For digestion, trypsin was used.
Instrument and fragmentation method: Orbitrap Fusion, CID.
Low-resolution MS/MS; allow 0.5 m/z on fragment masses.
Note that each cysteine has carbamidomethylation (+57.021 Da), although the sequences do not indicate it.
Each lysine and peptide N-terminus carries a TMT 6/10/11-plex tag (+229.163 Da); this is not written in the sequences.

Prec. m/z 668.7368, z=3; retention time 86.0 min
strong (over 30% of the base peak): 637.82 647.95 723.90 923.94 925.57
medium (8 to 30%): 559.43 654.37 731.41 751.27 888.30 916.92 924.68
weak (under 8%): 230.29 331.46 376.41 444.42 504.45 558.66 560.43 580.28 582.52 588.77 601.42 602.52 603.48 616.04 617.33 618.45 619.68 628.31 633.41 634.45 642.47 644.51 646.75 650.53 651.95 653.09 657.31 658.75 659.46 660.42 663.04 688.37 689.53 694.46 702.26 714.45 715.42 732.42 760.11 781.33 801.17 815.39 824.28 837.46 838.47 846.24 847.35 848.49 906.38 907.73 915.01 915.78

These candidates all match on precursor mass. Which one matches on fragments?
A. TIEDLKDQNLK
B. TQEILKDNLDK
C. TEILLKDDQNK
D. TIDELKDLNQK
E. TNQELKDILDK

Chosen: D (TIDELKDLNQK). The b and y ions that match come to 15 for A, 6 for B, 8 for C, 19 for D and 7 for E.

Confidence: 99%
Fragment assignments: y1 (376.41); y2 (504.45); b3 (559.43); b3 iso1 (560.43); y6 2+ (602.52); y3 (618.45); b7 2+ (637.82); b4 (688.37); y8 2+ (723.90); y4 (731.41); y4 iso1 (732.42); b9 2+ (751.27)